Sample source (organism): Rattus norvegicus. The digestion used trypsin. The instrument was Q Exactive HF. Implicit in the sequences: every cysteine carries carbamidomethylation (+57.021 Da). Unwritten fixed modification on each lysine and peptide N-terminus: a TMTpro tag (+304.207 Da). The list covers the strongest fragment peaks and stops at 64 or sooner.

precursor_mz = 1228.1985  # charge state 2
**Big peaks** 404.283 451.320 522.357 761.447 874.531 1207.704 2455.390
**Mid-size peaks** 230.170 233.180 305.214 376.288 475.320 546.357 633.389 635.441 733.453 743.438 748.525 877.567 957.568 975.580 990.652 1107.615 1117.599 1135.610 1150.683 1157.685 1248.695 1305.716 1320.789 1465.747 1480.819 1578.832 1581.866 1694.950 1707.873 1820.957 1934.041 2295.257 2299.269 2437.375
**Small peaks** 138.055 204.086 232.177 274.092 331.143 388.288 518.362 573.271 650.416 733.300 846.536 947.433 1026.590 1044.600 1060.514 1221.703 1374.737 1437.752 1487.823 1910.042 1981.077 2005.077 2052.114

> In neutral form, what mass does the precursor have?
A neutral mass of 2454.382 Da follows from (m/z − 1.00728) × 2.

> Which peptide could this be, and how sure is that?
VAASQLTCLGCLELIAK, 0.99

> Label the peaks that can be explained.
precursor: 2455.39
y2: 522.36
b6: 874.53
y1: 451.32
b1: 404.28
b5: 761.45
y8: 1207.70
b7: 975.58
y3: 635.44
b3: 546.36
b2: 475.32
b9: 1248.70
y4: 748.53
b8: 1135.61
b13: 1707.87
b4: 633.39
b10: 1305.72
y11: 1581.87
y5: 877.57
a1: 376.29
b8-H2O: 1117.60
y10: 1480.82
cleaved tag: 305.21
b14: 1820.96
b11: 1465.75
y6: 990.65
y9: 1320.79
b15: 1934.04
b5-H2O: 743.44
y7: 1150.68
b12: 1578.83
b7-H2O: 957.57
y12: 1694.95
a8: 1107.62
a5: 733.45
a6: 846.54
y14: 1910.04
y16: 2052.11
a11: 1437.75
b16: 2005.08
y15: 1981.08
internal-CLG: 331.14
a3: 518.36